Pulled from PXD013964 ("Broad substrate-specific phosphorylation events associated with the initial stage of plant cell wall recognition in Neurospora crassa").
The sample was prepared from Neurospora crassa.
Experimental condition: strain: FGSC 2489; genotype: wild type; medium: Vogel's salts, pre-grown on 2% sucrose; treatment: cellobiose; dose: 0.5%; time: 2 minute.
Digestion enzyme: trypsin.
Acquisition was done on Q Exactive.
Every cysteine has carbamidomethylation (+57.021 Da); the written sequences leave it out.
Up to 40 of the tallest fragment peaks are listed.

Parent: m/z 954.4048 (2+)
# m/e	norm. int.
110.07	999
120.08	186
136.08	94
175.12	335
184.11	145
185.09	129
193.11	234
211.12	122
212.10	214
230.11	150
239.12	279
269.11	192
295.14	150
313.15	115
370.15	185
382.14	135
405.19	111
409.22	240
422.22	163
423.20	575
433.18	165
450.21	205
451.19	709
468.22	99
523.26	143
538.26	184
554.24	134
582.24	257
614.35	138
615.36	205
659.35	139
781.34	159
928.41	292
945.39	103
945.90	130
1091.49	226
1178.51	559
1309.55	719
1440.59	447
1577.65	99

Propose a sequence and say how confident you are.
* QTTHMMSYFNEESFR: 0.99

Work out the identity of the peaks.
110.07 → immonium H
1309.55 → y10
451.19 → b4-17
1178.51 → y9
1440.59 → y11
175.12 → y1
928.41 → y7
239.12 → internal TH
582.24 → b5-17
409.22 → y3
1091.49 → y8
212.10 → b2-18
450.21 → b4-18
269.11 → internal HM
120.08 → immonium F
370.15 → internal THM
538.26 → y4
781.34 → y6
230.11 → b2
945.90 → precursor-17^2
211.12 → internal TH-28
313.15 → b3-18
1577.65 → y12
468.22 → b4
136.08 → immonium Y